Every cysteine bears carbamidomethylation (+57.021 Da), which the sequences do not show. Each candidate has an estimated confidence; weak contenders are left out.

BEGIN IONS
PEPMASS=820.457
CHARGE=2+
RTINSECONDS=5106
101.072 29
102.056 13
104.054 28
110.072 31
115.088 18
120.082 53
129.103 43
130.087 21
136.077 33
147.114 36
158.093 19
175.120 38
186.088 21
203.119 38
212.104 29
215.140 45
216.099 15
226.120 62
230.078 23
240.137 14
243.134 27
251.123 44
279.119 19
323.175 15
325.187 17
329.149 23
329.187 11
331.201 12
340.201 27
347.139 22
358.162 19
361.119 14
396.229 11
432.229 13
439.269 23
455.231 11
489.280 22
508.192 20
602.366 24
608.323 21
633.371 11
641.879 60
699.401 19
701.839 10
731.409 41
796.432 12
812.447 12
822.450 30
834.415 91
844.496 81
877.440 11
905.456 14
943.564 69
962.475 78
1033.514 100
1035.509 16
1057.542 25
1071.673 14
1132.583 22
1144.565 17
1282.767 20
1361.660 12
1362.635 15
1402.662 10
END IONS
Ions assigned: 102.056 Imm-E, 158.093 y1-NH3, 175.120 y1, 215.140 a2, 243.134 b2, 340.201 PNK internal, 358.162 b3, 439.269 PNKV internal, 455.231 DPNK internal, 489.280 y5, 602.366 y6, 633.371 y12-NH3 2+, 641.879 y12 2+, 699.401 y13 2+, 731.409 y7, 796.432 b7, 844.496 y8, 943.564 y9, 1071.673 y10, 1282.767 y12
Candidates, best first: {"IEDPNKVIELGSGLR": "99%"}
Modifications: none; Calculated mass: 1638.8941 Da; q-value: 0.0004; Protein's organism: Candida albicans; Precursor neutral mass: 1638.899 Da; Order taken from the database: I1-E2, P4-N5, G11-L14
Further peaks fit a co-eluting peptide: FMNDVAGAPEFGTAGR/2 at m/z 820.38, with 279.119 b2, 508.192 b4, 608.323 y6, 834.415 y8, 905.456 y9, 962.475 y10, 1033.514 y11, 1132.583 y12, 1361.660 y14

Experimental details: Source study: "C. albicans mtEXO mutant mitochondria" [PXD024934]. The sample originates from Candida albicans. The sample: material: isolated mitochondria; extract: FASP trypsin digest. For digestion, trypsin was used. Peptides were fragmented with HCD and the spectra were recorded on LTQ Orbitrap Elite.